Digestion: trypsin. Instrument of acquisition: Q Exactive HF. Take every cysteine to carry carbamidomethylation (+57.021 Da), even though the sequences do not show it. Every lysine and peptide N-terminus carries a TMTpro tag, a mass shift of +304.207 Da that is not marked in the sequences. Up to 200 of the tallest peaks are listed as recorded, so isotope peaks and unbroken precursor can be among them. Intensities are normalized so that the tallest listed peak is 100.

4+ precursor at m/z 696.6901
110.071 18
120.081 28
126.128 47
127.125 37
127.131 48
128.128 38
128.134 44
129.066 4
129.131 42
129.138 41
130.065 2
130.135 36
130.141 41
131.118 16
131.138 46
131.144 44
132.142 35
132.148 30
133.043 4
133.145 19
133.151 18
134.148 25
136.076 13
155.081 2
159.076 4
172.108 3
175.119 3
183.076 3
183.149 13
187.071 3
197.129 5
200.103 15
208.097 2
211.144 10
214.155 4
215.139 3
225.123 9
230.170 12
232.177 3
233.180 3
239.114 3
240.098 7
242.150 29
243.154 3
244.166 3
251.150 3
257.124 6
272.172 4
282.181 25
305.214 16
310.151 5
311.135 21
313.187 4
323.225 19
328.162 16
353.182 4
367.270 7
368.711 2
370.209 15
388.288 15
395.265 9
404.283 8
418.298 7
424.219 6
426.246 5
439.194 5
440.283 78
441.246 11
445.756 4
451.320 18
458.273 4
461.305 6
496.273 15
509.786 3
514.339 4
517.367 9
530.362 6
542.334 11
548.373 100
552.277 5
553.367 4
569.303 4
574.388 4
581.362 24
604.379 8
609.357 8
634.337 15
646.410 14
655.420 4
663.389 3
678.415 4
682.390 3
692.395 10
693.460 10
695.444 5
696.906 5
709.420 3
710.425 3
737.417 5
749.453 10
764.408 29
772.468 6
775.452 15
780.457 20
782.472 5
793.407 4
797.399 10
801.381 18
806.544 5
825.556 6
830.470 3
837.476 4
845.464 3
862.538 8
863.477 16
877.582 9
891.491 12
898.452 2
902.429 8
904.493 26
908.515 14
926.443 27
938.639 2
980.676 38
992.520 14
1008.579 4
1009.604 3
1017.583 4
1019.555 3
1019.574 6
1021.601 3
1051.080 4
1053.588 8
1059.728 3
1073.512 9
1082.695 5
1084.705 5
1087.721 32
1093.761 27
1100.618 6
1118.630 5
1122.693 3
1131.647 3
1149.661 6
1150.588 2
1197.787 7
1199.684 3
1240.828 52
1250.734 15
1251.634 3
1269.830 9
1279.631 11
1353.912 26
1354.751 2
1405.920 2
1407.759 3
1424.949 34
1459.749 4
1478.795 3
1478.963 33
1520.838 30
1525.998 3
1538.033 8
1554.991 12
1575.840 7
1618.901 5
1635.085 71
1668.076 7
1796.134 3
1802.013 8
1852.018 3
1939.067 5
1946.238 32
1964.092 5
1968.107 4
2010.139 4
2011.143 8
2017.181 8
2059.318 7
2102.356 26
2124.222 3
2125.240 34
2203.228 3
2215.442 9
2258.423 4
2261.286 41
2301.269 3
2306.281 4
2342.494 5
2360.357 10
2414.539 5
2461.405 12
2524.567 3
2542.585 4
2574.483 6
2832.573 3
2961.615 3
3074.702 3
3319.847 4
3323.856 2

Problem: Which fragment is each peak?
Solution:
- y1 +K, 451.320
- y2 +P, 548.373
- y3 +K, 980.676
- y4 +I, 1093.761
- y5 +F, 1240.828
- y6 +I, 1353.912
- y7 +A, 1424.949
- y8 +I, 1538.033
- y9 +P, 1635.085
- b1 +L, 418.298
- b7, 1149.661
- y2-18, 530.362
- b7-18, 1131.647
- int. PIA, 282.181
- int. AQL, 313.187
- int. QQA, 328.162
- int. PIAI, 395.265
- int. QAQL, 441.246
- int. PIAIF, 542.334
- int. PIAIFI, 655.420
- int. FIK, 693.460
- int. IFIK, 806.544
- Imm-F, 120.081
- Imm-Y, 136.076
- tag ion, 305.214
- tag reporter, 126.128
- tag reporter, 127.125
- tag reporter, 127.131
- tag reporter, 128.128
- tag reporter, 128.134
- tag reporter, 129.131
- tag reporter, 129.138
- tag reporter, 130.135
- tag reporter, 130.141
- tag reporter, 131.138
- tag reporter, 131.144
- tag reporter, 132.142
- tag reporter, 132.148
- tag reporter, 133.145
- tag reporter, 133.151
- tag reporter, 134.148

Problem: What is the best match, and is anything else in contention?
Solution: LQQAQLYPIAIFIKPK
Confidence: high, 99%
Also possible: n/a

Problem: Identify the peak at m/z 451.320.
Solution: For m/z 451.320, the assignment is y1: the last residue (K), charge 1+.

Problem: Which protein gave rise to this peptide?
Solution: Disks large homolog 3 (Dlg3, Q62936), residues 763 to 778.

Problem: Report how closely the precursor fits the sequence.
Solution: The deviation from the calculated m/z of 696.6896 is +0.7 ppm.

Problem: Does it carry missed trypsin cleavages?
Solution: Zero missed sites.